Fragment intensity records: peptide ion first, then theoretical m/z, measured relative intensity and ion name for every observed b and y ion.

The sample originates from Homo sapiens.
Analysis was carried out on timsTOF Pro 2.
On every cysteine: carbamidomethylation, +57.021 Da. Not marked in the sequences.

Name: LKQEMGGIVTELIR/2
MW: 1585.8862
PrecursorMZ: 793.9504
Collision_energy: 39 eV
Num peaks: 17
242.186 98 b2
288.203 44 y2
370.245 44 b3
401.287 40 y3
499.287 38 b4
530.330 65 y4
630.328 85 b5
631.377 38 y5
730.446 84 y6
744.371 87 b7
843.530 49 y7
857.455 36 b8
956.523 53 b9
957.573 100 y9
1088.613 80 y10
1217.656 98 y11
1345.714 20 y12

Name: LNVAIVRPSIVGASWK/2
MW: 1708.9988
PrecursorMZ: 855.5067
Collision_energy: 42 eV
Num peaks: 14
327.203 18 b3
333.192 79 y2
398.240 86 b4
420.224 100 y3
511.324 50 b5
610.392 66 b6
647.351 52 y6
766.493 50 b7
944.520 21 y9
1100.621 96 y10
1162.731 100 b11
1219.752 66 b12
1290.789 43 b13
1563.901 80 b15

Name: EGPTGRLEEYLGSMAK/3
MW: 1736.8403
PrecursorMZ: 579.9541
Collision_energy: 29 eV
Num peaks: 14
349.190 8 y3
493.244 100 y5
570.784 22 y10^2+
598.294 44 b6
606.328 26 y6
648.834 18 y11^2+
677.345 43 y12^2+
727.869 31 y13^2+
769.391 18 y7
776.395 24 y14^2+
804.906 25 y15^2+
898.434 18 y8
969.464 18 b9
1140.561 16 y10

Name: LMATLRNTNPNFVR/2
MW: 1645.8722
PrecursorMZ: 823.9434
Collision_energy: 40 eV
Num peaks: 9
421.256 100 y3
632.352 57 y5
686.402 87 b6
746.394 24 y6
901.492 85 b8
961.485 43 y8
1015.535 26 b9
1226.631 46 b11
1472.768 89 b13

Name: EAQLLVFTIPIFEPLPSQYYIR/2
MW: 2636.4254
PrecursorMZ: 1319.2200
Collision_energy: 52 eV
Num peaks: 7
442.230 88 b4
555.314 88 b5
654.382 100 b6
902.498 90 b8
926.473 54 y7
1412.721 32 y11
1622.858 51 y13

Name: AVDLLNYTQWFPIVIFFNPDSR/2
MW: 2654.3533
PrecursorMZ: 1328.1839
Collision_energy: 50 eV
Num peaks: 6
789.414 91 b7
995.495 80 y8
1018.520 100 b9
1304.700 34 y11
1351.668 74 b11
1448.721 29 b12